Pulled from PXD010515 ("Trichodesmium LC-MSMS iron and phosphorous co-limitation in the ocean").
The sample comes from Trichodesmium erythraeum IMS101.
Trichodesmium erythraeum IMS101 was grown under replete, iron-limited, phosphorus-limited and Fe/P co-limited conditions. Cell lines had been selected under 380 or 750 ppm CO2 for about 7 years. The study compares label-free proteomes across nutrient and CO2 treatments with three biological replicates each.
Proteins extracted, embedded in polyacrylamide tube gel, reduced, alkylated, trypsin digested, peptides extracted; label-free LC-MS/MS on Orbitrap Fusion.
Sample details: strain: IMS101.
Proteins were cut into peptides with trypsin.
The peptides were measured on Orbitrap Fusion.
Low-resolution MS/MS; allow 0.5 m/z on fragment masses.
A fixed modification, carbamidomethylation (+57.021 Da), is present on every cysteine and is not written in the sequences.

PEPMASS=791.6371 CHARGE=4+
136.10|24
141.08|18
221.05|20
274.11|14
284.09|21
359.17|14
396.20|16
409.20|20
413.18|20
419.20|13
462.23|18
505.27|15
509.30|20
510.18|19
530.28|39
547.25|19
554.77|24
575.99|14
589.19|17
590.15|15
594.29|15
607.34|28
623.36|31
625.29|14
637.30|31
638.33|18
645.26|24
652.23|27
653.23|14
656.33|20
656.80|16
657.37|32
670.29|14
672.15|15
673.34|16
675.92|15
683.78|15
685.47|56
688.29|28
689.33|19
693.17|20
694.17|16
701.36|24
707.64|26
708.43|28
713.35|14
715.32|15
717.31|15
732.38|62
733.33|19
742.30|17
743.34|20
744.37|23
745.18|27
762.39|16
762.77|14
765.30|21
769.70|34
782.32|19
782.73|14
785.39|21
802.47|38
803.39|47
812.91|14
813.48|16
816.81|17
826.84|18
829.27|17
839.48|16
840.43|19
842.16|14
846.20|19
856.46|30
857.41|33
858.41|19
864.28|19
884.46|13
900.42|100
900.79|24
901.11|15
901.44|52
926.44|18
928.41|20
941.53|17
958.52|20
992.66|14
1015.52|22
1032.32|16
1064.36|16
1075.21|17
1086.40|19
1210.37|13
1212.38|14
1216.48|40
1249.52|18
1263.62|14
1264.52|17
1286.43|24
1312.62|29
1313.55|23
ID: NLPHQVISEGMGYSQPLPNSNPASDINQR - near certain
PTMs: none | Molecular formula: C134H211N41O46S | Precursor mass error: +1.3 ppm | Order taken from the database: N1-H4, Q5-I7, S8-G12, Y13-L17, P18-N21, I26-R29
Fragment matches: 136.10 immonium Y, 462.23 b4, 530.28 y4, 645.26 y5, 715.32 y6-NH3, 732.38 y6, 733.33 y6 isotope, 785.39 y7-H2O or b7-NH3, 802.47 b7, 803.39 y7, 900.42 y8, 926.44 b17^2+, 1216.48 b23^2+, 1263.62 b12, 1312.62 y12, 1313.55 y12 isotope